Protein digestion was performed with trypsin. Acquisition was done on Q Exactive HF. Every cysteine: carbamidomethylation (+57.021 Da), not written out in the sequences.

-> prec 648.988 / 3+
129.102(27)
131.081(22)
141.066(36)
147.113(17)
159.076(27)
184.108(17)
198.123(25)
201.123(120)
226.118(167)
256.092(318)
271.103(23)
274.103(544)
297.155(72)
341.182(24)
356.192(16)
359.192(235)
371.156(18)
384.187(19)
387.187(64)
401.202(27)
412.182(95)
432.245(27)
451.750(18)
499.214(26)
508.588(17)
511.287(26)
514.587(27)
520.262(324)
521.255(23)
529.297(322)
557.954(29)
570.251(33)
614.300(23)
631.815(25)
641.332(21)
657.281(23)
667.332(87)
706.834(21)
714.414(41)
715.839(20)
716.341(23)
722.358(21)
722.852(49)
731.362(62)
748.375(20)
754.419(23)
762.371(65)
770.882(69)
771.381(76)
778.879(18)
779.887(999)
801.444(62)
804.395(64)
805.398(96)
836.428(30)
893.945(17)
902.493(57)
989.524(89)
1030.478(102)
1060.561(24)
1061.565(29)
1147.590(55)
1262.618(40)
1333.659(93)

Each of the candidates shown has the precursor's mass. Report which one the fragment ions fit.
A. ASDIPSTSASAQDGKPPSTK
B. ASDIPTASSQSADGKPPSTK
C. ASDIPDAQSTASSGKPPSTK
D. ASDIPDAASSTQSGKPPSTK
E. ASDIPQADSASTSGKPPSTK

Chosen: E (ASDIPQADSASTSGKPPSTK).

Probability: 99%
Peaks accounted for: y1 (147.113), y4 (432.245), y5 (529.297), y7 (714.414), y8 (801.444), y9 (902.493), y9(2+) (451.750), y10 (989.524), y11 (1060.561), y12 (1147.590), y13 (1262.618), y13(2+) (631.815), y14 (1333.659), y14(2+) (667.332), y15(2+) (731.362), y16(2+) (779.887), y17(2+) (836.428), y17(3+) (557.954), y18(2+) (893.945), b2 (159.076), b3 (274.103), b4 (387.187), y1-H2O (129.102), y5-H2O (511.287), y15-H2O(2+) (722.358), y15-NH3(2+) (722.852), y16-H2O(2+) (770.882), y16-NH3(2+) (771.381), b2-H2O (141.066), b3-H2O (256.092), a2 (131.081), a4 (359.192), PQ-CO internal (198.123), PQ internal (226.118), PQA internal (297.155), PQAD internal (412.182), PQADS internal (499.214), PQADSA internal (570.251), y11+i (1061.565)